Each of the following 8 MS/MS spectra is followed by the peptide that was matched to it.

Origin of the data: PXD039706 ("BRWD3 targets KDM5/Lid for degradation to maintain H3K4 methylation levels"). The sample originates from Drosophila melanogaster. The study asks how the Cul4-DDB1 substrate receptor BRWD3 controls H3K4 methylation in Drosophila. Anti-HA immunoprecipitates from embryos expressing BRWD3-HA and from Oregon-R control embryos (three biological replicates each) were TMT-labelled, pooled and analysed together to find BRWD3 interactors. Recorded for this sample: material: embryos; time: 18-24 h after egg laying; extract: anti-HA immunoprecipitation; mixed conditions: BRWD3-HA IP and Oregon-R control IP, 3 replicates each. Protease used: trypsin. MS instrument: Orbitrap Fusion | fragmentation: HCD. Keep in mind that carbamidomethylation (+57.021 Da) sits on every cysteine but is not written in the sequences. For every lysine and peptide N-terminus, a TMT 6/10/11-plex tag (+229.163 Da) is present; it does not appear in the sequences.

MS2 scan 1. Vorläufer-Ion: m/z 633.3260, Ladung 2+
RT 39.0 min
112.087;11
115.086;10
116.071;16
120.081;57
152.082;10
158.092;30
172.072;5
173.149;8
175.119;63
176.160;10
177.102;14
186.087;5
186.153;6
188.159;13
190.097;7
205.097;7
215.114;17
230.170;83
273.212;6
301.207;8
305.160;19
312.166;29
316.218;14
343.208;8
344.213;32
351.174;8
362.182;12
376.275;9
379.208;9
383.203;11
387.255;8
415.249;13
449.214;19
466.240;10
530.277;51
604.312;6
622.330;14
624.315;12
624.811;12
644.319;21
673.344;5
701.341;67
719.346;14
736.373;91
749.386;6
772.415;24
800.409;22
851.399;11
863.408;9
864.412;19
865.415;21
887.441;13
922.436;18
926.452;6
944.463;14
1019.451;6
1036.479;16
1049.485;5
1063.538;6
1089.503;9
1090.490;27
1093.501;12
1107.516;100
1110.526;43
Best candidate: NADNGVSGFR [high, 99%]
Ion assignments: 112.087 Imm-R-NH3, 120.081 Imm-F, 158.092 y1-NH3+, 172.072 int. NG, 175.119 y1+, 177.102 int. GF-CO, 205.097 int. GF, 230.170 cleaved tag, 305.160 y2-NH3+, 316.218 a1+, 344.213 b1+, 362.182 y3-NH3+, 379.208 y3+, 387.255 a2+, 415.249 b2+, 449.214 y4-NH3+, 466.240 y4+, 530.277 b3+, 622.330 y6+, 624.315 precursor-H2O++, 624.811 precursor-NH3++, 644.319 b4+, 673.344 a5+, 701.341 b5+, 719.346 y7-NH3+, 736.373 y7+, 772.415 a6+, 800.409 b6+, 851.399 y8+, 887.441 b7+, 922.436 y9+, 926.452 b8-H2O+, 944.463 b8+

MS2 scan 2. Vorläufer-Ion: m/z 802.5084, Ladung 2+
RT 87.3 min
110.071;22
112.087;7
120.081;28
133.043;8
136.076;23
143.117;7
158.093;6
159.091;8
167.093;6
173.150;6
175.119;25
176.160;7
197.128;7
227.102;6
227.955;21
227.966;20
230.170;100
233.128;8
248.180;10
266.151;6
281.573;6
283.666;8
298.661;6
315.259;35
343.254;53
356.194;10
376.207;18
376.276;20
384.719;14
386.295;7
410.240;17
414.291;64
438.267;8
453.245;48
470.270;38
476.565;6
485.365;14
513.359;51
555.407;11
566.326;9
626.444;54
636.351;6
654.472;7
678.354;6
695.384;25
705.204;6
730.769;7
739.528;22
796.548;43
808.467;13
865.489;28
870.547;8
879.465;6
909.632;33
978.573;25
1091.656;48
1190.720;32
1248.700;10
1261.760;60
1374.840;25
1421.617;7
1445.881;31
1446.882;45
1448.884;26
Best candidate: LAVLLGLPQPPTR [high, 99%]
Ion assignments: 112.087 Imm-R-NH3, 158.093 y1-NH3+, 175.119 y1+, 230.170 cleaved tag, 315.259 a1+, 343.254 b1+, 356.194 y3-NH3+, 386.295 a2+, 414.291 b2+, 453.245 y4-NH3+, 470.270 y4+, 485.365 a3+, 513.359 b3+, 626.444 b4+, 678.354 y6-NH3+, 695.384 y6+, 739.528 b5+, 796.548 b6+, 808.467 y7+, 865.489 y8+, 909.632 b7+, 978.573 y9+, 1091.656 y10+, 1190.720 y11+, 1261.760 y12+

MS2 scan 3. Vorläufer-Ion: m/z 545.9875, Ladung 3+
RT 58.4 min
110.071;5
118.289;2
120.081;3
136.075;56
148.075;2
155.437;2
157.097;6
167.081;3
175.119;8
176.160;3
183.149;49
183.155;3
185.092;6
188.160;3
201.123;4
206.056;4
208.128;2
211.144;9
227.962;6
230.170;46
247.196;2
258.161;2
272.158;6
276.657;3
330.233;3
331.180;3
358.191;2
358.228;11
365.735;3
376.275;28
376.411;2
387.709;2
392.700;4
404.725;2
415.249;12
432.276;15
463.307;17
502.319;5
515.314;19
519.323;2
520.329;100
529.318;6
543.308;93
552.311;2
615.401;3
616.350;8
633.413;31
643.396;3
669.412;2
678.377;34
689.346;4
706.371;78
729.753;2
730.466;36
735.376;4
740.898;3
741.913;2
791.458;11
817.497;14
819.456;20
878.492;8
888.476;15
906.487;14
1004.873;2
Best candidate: QGQYLSPIGSK [high, 99%]
Ion assignments: 136.075 Imm-Y, 157.097 int. SP-CO, 167.081 int. SP-H2O, 183.149 int. PI-CO, 185.092 int. SP, 201.123 int. LS, 211.144 int. PI, 230.170 cleaved tag, 330.233 a1+, 358.228 b1+, 365.735 y5++, 376.275 y1+, 415.249 b2+, 463.307 y2+, 502.319 y3-H2O+, 515.314 a3+, 520.329 y3+, 543.308 b3+, 615.401 y4-H2O+, 633.413 y4+, 678.377 a4+, 689.346 b4-NH3+, 706.371 b4+, 730.466 y5+, 791.458 a5+, 817.497 y6+, 819.456 b5+, 878.492 a6+, 888.476 b6-H2O+, 906.487 b6+

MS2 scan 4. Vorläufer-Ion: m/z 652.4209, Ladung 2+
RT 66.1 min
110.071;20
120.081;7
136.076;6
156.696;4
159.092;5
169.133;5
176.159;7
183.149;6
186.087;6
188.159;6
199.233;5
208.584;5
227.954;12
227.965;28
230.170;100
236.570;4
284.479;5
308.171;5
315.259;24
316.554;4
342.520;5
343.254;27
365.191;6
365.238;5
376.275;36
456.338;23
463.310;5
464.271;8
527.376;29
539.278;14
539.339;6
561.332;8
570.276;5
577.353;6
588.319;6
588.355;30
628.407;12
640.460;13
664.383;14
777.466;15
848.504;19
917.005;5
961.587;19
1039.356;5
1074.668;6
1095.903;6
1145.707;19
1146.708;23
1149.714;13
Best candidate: LLALSNSK [high, 99%]
Ion assignments: 230.170 cleaved tag, 315.259 a1+, 343.254 b1+, 376.275 y1+, 456.338 b2+, 463.310 y2+, 527.376 b3+, 577.353 y3+, 640.460 b4+, 664.383 y4+, 777.466 y5+, 848.504 y6+, 961.587 y7+

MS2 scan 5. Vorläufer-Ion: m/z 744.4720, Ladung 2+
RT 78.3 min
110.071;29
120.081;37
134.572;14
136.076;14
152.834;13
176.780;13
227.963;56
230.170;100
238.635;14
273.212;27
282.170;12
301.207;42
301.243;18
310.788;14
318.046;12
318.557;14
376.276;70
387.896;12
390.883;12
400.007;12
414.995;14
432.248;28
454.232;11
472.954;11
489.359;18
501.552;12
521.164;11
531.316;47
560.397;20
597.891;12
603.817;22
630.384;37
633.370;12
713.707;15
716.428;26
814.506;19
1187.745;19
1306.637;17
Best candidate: AMVVLANAIK [high, 99%]
Ion assignments: 230.170 cleaved tag, 273.212 a1+, 301.207 b1+, 376.276 y1+, 432.248 b2+, 489.359 y2+, 531.316 b3+, 560.397 y3+, 630.384 b4+, 814.506 b6+, 1187.745 y9+

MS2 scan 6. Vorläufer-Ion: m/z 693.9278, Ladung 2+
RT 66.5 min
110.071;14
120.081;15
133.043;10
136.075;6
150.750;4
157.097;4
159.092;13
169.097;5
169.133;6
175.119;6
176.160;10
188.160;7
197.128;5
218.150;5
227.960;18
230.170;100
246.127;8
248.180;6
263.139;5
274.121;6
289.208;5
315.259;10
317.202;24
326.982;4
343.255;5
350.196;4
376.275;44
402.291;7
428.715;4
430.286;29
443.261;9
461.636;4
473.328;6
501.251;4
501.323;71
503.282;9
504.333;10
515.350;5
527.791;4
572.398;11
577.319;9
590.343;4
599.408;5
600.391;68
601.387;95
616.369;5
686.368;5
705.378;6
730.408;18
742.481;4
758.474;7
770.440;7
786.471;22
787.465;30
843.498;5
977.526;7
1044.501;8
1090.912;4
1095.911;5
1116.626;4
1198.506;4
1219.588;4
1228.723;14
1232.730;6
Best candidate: SLAVWPQK [high, 99%]
Ion assignments: 159.092 Imm-W, 230.170 cleaved tag, 289.208 a1+, 317.202 b1+, 376.275 y1+, 402.291 a2+, 430.286 b2+, 473.328 a3+, 501.323 b3+, 504.333 y2+, 572.398 a4+, 600.391 b4+, 601.387 y3+, 758.474 a5+, 770.440 y4-NH3+, 786.471 b5+, 787.465 y4+

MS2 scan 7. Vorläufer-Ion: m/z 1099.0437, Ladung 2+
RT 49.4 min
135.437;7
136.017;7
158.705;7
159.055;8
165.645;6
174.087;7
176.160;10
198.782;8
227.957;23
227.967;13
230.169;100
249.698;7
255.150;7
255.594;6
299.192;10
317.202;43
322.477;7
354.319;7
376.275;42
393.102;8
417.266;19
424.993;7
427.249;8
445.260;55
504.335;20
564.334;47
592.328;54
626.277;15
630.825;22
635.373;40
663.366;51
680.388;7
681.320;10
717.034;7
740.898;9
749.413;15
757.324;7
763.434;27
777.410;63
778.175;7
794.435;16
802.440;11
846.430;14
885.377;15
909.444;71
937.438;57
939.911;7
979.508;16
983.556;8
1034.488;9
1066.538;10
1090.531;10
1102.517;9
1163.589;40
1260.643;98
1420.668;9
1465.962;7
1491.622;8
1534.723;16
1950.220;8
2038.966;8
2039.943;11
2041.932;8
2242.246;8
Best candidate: SQFANCPPSSEQMQK [high, 99%]
Ion assignments: 230.169 cleaved tag, 317.202 b1+, 376.275 y1+, 417.266 a2+, 427.249 b2-H2O+, 445.260 b2+, 504.335 y2+, 564.334 a3+, 592.328 b3+, 626.277 int. PPSSEQ, 630.825 y9++, 635.373 y3+, 663.366 b4+, 749.413 a5+, 763.434 y4+, 777.410 b5+, 909.444 a6+, 937.438 b6+, 979.508 y6+, 1034.488 b7+, 1066.538 y7+, 1090.531 precursor-NH3++, 1163.589 y8+, 1260.643 y9+, 1420.668 y10+, 1534.723 y11+

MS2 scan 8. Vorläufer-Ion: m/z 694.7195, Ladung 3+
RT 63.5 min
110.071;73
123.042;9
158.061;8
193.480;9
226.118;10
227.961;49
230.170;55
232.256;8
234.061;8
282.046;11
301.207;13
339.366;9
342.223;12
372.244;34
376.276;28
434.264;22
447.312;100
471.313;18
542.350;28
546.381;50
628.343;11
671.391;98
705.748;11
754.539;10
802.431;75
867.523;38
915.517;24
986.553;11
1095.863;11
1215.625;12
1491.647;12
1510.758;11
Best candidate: AAVAEMIANDPSHVAK [high, 99%]
Ion assignments: 110.071 Imm-H, 230.170 cleaved tag, 301.207 b1+, 342.223 y4++, 372.244 b2+, 376.276 y1+, 434.264 y6++, 447.312 y2+, 471.313 b3+, 542.350 b4+, 546.381 y3+, 671.391 b5+, 802.431 b6+, 867.523 y6+, 915.517 b7+, 986.553 b8+, 1215.625 b10+